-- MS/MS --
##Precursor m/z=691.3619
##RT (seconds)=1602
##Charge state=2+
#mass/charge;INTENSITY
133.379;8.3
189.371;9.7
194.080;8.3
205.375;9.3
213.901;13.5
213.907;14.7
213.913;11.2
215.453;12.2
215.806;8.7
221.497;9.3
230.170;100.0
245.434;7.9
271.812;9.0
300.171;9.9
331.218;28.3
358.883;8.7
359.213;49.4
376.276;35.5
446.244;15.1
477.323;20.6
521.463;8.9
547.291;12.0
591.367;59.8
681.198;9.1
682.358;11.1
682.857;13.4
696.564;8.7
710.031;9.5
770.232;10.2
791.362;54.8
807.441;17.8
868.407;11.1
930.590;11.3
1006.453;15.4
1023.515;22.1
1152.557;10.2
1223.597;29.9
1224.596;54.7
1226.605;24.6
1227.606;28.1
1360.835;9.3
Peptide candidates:
* [+229.1629]-ESETDNTK[+229.1629] (firm, 99%)
PTMs: a TMT 6/10/11-plex tag on the N-terminus and a TMT 6/10/11-plex tag on K8; Elemental formula: C51[13C]8H98N12[15N]2O23; Calculated mass: 1380.7138 Da; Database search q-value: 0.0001; Protein match: PDZ and LIM domain 5 (PDLIM5, A0A5F5PHG7); Position in protein: 194-201; Organism: Equus caballus; Measured neutral mass: 1380.709 Da; Order not fixed by the main ion series: T4-D5
Peak labels: 230.170: cleaved tag; 331.218: a1; 359.213: b1; 376.276: y1; 446.244: b2; 477.323: y2; 547.291: a3; 591.367: y3; 682.358: precursor-H2O^2+; 682.857: precursor-NH3^2+; 791.362: b5; 807.441: y5; 1006.453: b7; 1023.515: y7

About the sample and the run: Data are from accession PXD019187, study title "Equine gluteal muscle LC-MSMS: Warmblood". The sample under study is from Equus caballus. Sample conditions: strain: Warmblood; material: gluteus medius muscle; mixed groups: myofibrillar myopathy and control horses in one TMT10 set; extract: RIPA buffer protein extract, tryptic peptides. Protein digestion was performed with trypsin. Instrument: Q Exactive HF.